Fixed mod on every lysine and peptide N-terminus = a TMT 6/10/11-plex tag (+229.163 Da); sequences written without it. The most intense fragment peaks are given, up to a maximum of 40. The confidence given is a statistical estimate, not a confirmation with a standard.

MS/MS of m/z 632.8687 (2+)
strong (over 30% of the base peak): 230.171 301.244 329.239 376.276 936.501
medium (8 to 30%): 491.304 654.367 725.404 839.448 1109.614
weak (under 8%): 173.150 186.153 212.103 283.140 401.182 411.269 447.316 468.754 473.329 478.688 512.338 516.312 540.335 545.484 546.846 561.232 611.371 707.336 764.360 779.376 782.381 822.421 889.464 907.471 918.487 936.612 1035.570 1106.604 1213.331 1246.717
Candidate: VPNAYDK
Assignment confidence: 99%
Not ruled out: nothing close
Molecular formula: C52[13C]8H95N11[15N]2O16; Calculated monoisotopic mass: 1263.7229 Da; Precursor mass error: -0.0 ppm; Cleavages seen: 6 of 6; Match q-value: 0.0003; Precursor neutral mass: 1263.723 Da; Stretches of unproven order: none
Assigned peaks:
y(6): 936.501
tag ion: 230.171
b(1): 329.239
a(1): 301.244
y(1): 376.276
y(4): 725.404
y(2): 491.304
y(3): 654.367
y(5): 839.448
b(6): 889.464
internal PNA: 283.140
internal PN: 212.103
internal PNAYD: 561.232
y(6)^2+: 468.754
b(3): 540.335
b(4): 611.371
y(6)-H2O: 918.487
y(5)-NH3: 822.421
a(3): 512.338

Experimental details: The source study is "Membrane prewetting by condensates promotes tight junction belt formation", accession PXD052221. organism=Canis lupus familiaris. Recorded for this sample: strain: MDCK-II. Proteins were digested with trypsin. MS instrument: Orbitrap Fusion Lumos.